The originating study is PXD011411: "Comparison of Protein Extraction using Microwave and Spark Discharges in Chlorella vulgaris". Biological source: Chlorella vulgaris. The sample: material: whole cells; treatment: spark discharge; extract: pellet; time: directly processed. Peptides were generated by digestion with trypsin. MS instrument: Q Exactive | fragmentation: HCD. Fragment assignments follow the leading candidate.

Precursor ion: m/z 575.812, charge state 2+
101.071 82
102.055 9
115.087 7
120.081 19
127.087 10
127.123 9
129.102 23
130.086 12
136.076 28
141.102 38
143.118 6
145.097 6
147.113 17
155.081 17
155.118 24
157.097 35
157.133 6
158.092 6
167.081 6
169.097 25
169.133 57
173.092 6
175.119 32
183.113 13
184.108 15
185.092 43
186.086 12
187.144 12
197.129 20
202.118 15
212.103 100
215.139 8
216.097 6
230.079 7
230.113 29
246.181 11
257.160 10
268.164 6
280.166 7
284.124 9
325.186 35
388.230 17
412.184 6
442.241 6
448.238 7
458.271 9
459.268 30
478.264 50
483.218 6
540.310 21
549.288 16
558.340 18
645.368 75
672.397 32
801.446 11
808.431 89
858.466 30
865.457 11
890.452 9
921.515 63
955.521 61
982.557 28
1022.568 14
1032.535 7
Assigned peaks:
175.12 → y1 +R
388.23 → y4 +GGV
459.27 → y5 +A
558.34 → y6 +V
645.37 → y7 +S
808.43 → y8 +Y
921.52 → y9 +L
1022.57 → y10 +T
230.11 → b2 +(+57.02)-AT
158.09 → y1-NH3
257.16 → y2-NH3
442.24 → y5-NH3
212.10 → b2-H2O
325.19 → b3-H2O
101.07 → a1
202.12 → a2
129.10 → internal GV-CO
157.10 → internal GV
186.09 → internal AGG
187.14 → internal TL-CO
197.13 → internal TL-H2O
215.14 → internal TL
136.08 → imm. Y
Best candidate: (+57.02)-ATLYSVAGGVR
Certainty: 85%
Alternatives: none close
Modifications: carbamidomethylation on the N-terminus | Explained intensity: 52% | Bond coverage: 8 of 10 | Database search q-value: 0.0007 | Order taken from the database: G8-V10